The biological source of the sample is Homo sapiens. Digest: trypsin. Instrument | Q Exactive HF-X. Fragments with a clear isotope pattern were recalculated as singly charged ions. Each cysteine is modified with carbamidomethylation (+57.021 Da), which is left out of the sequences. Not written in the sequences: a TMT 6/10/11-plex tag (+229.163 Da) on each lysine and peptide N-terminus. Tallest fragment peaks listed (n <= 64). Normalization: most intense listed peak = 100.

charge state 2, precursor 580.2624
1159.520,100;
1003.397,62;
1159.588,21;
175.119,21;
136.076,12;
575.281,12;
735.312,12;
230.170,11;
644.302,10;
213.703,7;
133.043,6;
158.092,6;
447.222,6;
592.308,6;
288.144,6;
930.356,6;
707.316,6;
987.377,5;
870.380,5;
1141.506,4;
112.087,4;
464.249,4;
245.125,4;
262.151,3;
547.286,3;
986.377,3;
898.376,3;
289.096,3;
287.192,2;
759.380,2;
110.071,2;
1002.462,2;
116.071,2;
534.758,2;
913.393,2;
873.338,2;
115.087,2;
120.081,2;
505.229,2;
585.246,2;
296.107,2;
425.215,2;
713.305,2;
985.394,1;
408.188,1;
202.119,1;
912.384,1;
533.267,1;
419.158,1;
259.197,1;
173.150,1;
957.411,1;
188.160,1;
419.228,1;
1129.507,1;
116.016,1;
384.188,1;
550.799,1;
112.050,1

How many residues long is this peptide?
The peptide is 7 residues long.

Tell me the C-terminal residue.
R, that is, arginine.

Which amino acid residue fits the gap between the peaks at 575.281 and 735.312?
Measured gap 160.031 versus residue mass 160.031: a match to cysteine (C) with carbamidomethylation.

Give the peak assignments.
ion	m/z
y1+ +R	175.119
y2+ +S	262.151
y3+ +Y	425.215
y4+ +C	585.246
y5+ +Q	713.305
y6+ +C	873.338
b1+ +G	287.192
b2+ +C	447.222
b3+ +Q	575.281
b4+ +C	735.312
b5+ +Y	898.376
y1-NH3+	158.092
y2-NH3+	245.125
y3-NH3+	408.188
a1+	259.197
a2+	419.228
a3+	547.286
a4+	707.316
a5+	870.380
prec+	1159.520
immonium R-NH3	112.087
immonium C(cam)	133.043
immonium Y	136.076
whole tag	230.170

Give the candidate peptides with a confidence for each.
GCQCYSR (confident)

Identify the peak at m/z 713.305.
m/z 713.305 is identified as y5+, representing the last 5 residues (QCYSR), charge 1+.

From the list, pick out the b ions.
b1, b2, b3, b4 and b5.

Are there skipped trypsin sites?
No.